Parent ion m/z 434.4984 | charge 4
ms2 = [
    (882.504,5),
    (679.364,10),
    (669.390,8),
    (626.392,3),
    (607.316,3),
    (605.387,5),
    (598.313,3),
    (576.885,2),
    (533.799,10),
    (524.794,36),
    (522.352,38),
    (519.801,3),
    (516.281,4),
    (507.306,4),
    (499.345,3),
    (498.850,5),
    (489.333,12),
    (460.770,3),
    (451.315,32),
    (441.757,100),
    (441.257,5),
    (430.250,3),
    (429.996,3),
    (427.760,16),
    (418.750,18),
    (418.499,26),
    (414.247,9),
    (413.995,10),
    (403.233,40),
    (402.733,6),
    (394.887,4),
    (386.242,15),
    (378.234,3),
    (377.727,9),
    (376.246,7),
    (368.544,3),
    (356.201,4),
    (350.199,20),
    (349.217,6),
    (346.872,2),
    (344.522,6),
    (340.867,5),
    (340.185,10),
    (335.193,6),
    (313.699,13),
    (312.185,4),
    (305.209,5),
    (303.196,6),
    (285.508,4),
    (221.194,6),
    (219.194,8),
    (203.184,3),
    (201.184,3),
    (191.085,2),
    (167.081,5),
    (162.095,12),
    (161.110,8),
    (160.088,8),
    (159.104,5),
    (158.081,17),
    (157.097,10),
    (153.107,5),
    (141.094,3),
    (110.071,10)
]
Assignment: (+304.21)-ALHAGQPSM(+15.99)AK(+304.21), probability 99%
Molecular formula: C61[13C]14H127N21[15N]2O21S; Monoisotopic mass: 1733.9708 Da; Backbone bonds with an ion: 9 of 10; Source protein: Obg-like ATPase homolog (PHATRDRAFT_23371, B7GBB5); Residues: 382-392; Observed mass: 1733.964 Da; Order taken from the database: P7-S8
Peak labels: {"b6++": 441.76, "y2": 522.35, "b8-H2O++": 524.79, "y1": 451.32, "prec-CH4SO++++": 418.50, "prec-CH4SO++++ isotope": 418.75, "b3++": 313.70, "b2": 489.33, "imm(H)": 110.07, "b8++": 533.80, "b5++": 377.73, "y3": 669.39, "b1": 376.25, "y3++": 335.19, "b4++": 349.22, "y3-CH4SO++": 303.20, "tag ion": 305.21, "b6": 882.50, "y3-CH4SO": 605.39, "b9-H2O++": 598.31, "b9++": 607.32, "prec-H2O++++": 430.00, "b3": 626.39, "prec-H2O++++ isotope": 430.25}

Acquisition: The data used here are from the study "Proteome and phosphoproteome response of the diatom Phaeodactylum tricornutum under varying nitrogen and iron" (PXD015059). This sample is of Phaeodactylum tricornutum origin. Recorded for this sample: material: cells. Protease: trypsin. The spectra were recorded on LTQ Orbitrap Velos.